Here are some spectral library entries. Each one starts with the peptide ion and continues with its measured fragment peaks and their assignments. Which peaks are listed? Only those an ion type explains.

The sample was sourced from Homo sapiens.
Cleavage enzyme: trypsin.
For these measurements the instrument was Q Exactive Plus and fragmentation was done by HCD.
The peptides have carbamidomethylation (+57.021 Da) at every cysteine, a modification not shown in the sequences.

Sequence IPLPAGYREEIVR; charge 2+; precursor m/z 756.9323
(136.08, 25) <imm. Y>
(175.12, 100) <y(1)>
(183.15, 44) <a(2)>
(211.14, 63) <b(2)>
(387.27, 17) <y(3)>
(516.32, 11) <y(4)>
(586.81, 25) <y(10)-NH3 2+>
(595.32, 28) <y(10) 2+>
(700.39, 35) <y(12) 2+>
(747.93, 12) <precursor-H2O 2+>
(748.43, 24) <precursor-NH3 2+>
(1172.61, 38) <y(10)-NH3>
(1189.64, 12) <y(10)>
(1338.75, 11) <b(12)>
Chance of being right: 0.99

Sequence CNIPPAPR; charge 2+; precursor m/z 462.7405
(133.04, 13) <a(1)>
(158.09, 11) <y(1)-NH3>
(175.12, 100) <y(1)>
(258.05, 12) <b(2)-NH3>
(269.16, 9) <y(5) 2+>
(272.17, 8) <y(2)>
(275.08, 50) <b(2)>
(440.26, 21) <y(4)>
(537.32, 82) <y(5)>
(650.40, 10) <y(6)>
Chance of being right: 0.99

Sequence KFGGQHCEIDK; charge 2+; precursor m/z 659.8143
(120.08, 7) <imm. F>
(129.10, 100) <y(1)-H2O>
(130.09, 18) <y(1)-NH3>
(147.11, 25) <y(1)>
(244.13, 5) <y(2)-H2O>
(262.14, 35) <y(2)>
(276.17, 7) <b(2)>
(290.08, 5) <internal CE>
(375.22, 11) <y(3)>
(380.17, 5) <internal GGQH>
(472.71, 15) <b(8) 2+>
(504.27, 6) <y(4)>
(522.24, 10) <y(9) 2+>
(578.24, 5) <b(10)-NH3 2+>
(586.76, 14) <b(10) 2+>
(595.77, 16) <y(10) 2+>
(650.81, 7) <precursor-H2O 2+>
(651.31, 8) <precursor-NH3 2+>
(664.30, 14) <y(5)>
(801.36, 14) <y(6)>
(944.41, 12) <b(8)>
(986.44, 5) <y(8)>
(1029.50, 6) <a(9)>
(1043.46, 33) <y(9)>
(1057.49, 10) <b(9)>
(1172.52, 12) <b(10)>
(1190.53, 25) <y(10)>
Chance of being right: 0.99